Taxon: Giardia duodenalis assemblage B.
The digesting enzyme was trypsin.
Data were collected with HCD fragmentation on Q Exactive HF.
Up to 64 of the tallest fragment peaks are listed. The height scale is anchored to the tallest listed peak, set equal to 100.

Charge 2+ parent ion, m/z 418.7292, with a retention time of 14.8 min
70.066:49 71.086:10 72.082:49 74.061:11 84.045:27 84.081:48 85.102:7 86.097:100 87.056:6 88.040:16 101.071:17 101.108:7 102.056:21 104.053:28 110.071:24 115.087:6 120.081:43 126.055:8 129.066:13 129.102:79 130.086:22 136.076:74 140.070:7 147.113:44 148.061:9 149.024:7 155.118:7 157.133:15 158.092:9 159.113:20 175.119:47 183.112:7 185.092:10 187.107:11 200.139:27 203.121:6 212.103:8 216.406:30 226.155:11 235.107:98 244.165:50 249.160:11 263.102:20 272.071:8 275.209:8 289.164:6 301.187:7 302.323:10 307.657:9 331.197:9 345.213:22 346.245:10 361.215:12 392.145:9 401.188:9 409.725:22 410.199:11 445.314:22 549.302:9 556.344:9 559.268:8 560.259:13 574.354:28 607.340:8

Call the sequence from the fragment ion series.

Precursor m/z = 418.7292, charge = 2+, neutral mass = 835.444 Da.

y ions: C-terminus first, starting mass water plus a proton (19.018):
y1 147.113: +128.095 = K
y2 275.209: +128.096 = K
y3 346.245: +71.036 = A
y4 445.314: +99.069 = V
y5 574.354: +129.040 = E
How far from the last y ion to MH+? 262.10 = a gap consistent with D + F, or M + M

b ladder (N-terminus first), start = proton (1.007):
b2 263.102: +262.095 = a gap consistent with D + F, or M + M
b3 392.145: +129.043 = E

What the steps support is <262.095>EVAKK; they leave the rest open.

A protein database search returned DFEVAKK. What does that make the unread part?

262.095: DF, 262.095 by calculation
Total: 835.444 Da calculated, 835.444 Da from the precursor.

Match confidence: 99%
Peak identities: 147.113 y1, 275.209 y2, 346.245 y3, 445.314 y4, 574.354 y5, 361.215 y6(2+), 263.102 b2, 392.145 b3, 129.102 y1-H2O, 130.086 y1-NH3, 556.344 y5-H2O, 88.040 a1, 235.107 a2, 409.725 p-H2O(2+), 72.082 V immonium, 84.045 E-H2O immonium, 84.081 K-NH3 immonium, 101.108 K immonium, 102.056 E immonium, 120.081 F immonium